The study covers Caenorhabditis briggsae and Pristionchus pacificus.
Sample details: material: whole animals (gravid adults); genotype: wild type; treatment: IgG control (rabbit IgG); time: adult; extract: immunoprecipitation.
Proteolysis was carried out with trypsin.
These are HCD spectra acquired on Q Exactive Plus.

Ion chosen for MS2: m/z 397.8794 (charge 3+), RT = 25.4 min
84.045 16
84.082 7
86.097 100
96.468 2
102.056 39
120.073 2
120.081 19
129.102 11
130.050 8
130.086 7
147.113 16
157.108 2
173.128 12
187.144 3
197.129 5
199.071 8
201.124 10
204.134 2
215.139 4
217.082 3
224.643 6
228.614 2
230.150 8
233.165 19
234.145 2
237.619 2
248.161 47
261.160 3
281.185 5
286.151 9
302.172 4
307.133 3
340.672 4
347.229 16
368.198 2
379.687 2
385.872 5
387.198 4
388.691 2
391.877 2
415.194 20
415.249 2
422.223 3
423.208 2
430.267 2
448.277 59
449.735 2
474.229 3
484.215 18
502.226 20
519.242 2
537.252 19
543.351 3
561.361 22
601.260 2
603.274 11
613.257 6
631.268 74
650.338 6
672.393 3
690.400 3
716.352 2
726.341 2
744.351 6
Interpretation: REESEITVTK, 0.99
Modified residues: none
Precursor mass error: +1.8 ppm
Intensity explained: 84%
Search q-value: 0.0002
From protein: Vit-6 (WBGene00278499, A0A2A6BXK3)
Location: 221-230
Order taken from the database: R1-E2
Peak assignments:
mz,ion
84.045,Imm-E-H2O
84.082,Imm-K-NH3
86.097,Imm-L/I
102.056,Imm-E
129.102,y1-H2O
130.086,y1-NH3
147.113,y1
173.128,int. TV-CO
187.144,int. IT-CO
197.129,int. IT-H2O
199.071,int. ES-H2O
201.124,int. TV
215.139,int. IT
217.082,int. ES
224.643,y4²⁺
230.150,y2-H2O
248.161,y2
281.185,y5²⁺
286.151,b2
302.172,int. TVT
307.133,b5-H2O²⁺
347.229,y3
387.198,a3
391.877,precursor-H2O³⁺
415.194,b3
423.208,b7²⁺
430.267,y4-H2O
448.277,y4
474.229,a4
484.215,b4-H2O
502.226,b4
543.351,y5-H2O
561.361,y5
603.274,a5
613.257,b5-H2O
631.268,b5
672.393,y6-H2O
690.400,y6
726.341,b6-H2O
744.351,b6